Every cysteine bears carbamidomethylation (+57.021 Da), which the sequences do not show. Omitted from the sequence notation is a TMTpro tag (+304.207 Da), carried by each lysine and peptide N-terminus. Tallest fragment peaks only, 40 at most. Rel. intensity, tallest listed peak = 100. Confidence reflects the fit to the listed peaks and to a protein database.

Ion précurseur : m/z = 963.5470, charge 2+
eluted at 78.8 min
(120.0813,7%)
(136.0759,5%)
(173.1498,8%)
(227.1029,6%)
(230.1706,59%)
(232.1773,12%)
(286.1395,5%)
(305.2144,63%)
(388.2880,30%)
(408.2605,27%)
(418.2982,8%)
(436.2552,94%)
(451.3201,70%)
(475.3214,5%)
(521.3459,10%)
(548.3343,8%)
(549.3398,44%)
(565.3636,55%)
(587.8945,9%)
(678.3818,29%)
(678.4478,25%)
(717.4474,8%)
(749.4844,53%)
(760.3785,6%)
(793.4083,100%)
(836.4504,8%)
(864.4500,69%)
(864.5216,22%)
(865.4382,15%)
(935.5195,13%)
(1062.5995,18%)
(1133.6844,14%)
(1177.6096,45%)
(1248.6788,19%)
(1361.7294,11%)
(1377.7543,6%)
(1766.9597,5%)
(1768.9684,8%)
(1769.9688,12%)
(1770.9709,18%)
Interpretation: MIEDAVVDALNK
Confidence: 99%
Modified residues: only the fixed ones | Elemental formula: C72[13C]14H146N16[15N]4O26S | Theoretical neutral mass: 1925.0789 Da | Mass error: +0.3 ppm | Intensity explained: 72% | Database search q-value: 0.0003 | Precursor neutral mass: 1925.079 Da | Stretches of unproven order: V6-D8
Peak identities:
451.3201 y1
565.3636 y2
678.4478 y3
749.4844 y4
1133.6844 y8
1377.7543 y10
436.2552 b1
549.3398 b2
678.3818 b3
793.4083 b4
864.4500 b5
1177.6096 b8
1361.7294 b10
548.3343 y2-17
408.2605 a1
521.3459 a2
836.4504 a5
286.1395 int DAV
305.2144 tag ion

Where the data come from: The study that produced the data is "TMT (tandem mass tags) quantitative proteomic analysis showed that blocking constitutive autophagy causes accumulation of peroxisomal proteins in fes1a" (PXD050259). Source species: Arabidopsis thaliana. For digestion, trypsin was used. The fragmentation method was HCD, and the measurements were made on Q Exactive HF.